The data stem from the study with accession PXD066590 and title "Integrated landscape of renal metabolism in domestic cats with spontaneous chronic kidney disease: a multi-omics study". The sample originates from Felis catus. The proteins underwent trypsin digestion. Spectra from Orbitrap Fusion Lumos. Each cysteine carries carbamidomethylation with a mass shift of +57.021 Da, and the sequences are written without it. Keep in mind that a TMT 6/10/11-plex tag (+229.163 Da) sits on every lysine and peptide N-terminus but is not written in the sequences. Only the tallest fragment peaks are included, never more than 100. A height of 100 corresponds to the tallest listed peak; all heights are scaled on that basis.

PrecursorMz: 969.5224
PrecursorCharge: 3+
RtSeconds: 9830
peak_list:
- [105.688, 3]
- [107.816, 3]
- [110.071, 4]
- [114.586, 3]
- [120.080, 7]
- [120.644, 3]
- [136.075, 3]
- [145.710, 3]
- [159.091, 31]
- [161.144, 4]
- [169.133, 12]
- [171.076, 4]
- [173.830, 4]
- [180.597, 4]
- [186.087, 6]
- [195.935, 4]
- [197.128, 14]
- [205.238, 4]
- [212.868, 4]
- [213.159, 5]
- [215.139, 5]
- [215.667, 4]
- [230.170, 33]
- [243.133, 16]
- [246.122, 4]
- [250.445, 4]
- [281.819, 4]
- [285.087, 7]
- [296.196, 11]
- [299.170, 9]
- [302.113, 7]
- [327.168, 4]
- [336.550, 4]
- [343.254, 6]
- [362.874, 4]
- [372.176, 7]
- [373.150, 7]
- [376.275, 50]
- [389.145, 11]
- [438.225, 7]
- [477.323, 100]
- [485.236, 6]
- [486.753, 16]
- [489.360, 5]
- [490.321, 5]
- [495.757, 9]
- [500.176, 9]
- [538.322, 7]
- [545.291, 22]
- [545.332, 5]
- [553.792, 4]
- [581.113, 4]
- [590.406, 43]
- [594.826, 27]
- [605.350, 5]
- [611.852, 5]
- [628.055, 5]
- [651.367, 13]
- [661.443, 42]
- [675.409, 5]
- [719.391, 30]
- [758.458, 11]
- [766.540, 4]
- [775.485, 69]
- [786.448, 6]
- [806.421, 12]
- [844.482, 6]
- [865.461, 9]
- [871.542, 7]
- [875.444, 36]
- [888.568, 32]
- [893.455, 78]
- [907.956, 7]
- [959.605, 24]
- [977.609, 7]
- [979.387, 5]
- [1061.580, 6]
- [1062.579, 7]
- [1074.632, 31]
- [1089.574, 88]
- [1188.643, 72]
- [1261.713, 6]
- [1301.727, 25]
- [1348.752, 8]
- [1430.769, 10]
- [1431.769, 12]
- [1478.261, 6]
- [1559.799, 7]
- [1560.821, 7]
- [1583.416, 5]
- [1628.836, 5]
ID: LFNDSSPVVLEESWDALNAITK
Estimated confidence: very strong
Molecular formula: C126[13C]8H210N28[15N]2O41
Error: -0.9 ppm
Bonds covered: 18 of 21
From protein: TOG domain-containing protein (GCN1, A0ABI7ZU50)
Residues: 2244-2265
Species: Felis catus
Order not fixed by the main ion series: N3-D4, P7-V8, S13-W14
Assigned peaks: F immonium (120.080); W immonium (159.091); internal PV-CO (169.133); internal NA (186.087); internal PV (197.128); internal VL (213.159); internal IT (215.139); intact tag (230.170); internal LE (243.133); internal PVV (296.196); internal ALN (299.170); internal WD (302.113); b1+ (343.254); internal LEE (372.176); internal WDA (373.150); y1+ (376.275); internal SWD (389.145); y2+ (477.323); b2+ (490.321); internal PVVLE (538.322); y3+ (590.406); y4+ (661.443); b4+ (719.391); y5-NH3+ (758.458); y5+ (775.485); b5+ (806.421); a6+ (865.461); y6-NH3+ (871.542); b6-H2O+ (875.444); y6+ (888.568); b6+ (893.455); y7+ (959.605); a8+ (1061.580); a8+ 13C (1062.579); y8+ (1074.632); b8+ (1089.574); b9+ (1188.643); b10+ (1301.727); b11+ (1430.769); b11+ 13C (1431.769); b12+ (1559.799); b13-H2O+ (1628.836)